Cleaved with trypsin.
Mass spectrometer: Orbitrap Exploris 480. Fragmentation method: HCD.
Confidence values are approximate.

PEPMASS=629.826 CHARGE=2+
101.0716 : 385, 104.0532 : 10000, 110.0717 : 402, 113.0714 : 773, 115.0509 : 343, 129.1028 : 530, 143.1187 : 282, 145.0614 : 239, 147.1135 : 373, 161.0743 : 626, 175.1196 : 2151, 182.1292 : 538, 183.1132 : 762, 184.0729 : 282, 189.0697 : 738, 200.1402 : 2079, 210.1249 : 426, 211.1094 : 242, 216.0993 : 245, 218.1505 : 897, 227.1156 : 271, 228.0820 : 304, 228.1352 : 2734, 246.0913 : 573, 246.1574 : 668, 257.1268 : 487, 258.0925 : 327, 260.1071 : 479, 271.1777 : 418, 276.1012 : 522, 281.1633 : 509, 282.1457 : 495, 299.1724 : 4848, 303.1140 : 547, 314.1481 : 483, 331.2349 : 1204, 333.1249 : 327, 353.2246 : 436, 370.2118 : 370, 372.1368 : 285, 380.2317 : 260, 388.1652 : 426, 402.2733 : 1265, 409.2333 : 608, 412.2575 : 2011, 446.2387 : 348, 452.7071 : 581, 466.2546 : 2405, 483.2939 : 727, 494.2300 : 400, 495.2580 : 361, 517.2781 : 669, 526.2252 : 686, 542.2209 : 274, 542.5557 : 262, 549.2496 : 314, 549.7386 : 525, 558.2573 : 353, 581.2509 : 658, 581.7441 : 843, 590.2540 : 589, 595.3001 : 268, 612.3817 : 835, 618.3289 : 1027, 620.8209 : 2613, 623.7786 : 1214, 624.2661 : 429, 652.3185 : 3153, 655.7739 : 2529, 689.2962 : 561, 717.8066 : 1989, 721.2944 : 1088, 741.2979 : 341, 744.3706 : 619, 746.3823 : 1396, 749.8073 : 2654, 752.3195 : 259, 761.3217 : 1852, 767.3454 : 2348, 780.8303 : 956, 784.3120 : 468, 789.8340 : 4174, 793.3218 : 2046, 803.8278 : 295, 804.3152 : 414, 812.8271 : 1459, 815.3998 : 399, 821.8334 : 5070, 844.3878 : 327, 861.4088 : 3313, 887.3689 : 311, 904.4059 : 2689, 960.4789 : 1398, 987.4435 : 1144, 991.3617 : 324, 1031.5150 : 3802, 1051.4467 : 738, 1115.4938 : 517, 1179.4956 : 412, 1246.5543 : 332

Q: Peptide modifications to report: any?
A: None.

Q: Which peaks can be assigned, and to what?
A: 101.07: a1 | 175.12: y1 | 200.14: a2 | 210.12: b2-18 | 211.11: b2-17 | 228.14: b2 | 246.16: y2 | 271.18: a3 | 281.16: b3-18 | 282.15: b3-17 | 299.17: b3 | 380.23: b4-18 | 446.24: y4 | 495.26: b5-18 | 517.28: y5 | 618.33: y6 | 620.82: precursor-18^2+ | 746.38: y7 | 844.39: y8-17 | 861.41: y8 | 960.48: y9 | 1031.52: y10

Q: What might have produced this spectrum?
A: QVAVDQTAAEAR [confident]
Probable second peptide in the scan: GGMGSGMMQM(+15.99)HDGEGPHR, charge 3, m/z 629.92; its peaks: 115.05: b2 | 246.09: b3 | 303.11: b4 | 409.23: y3 | 466.25: y4 | 595.30: y5 | 652.32: y6 | 767.35: y7 | 904.41: y8 | 1051.45: y9 | 1179.50: y10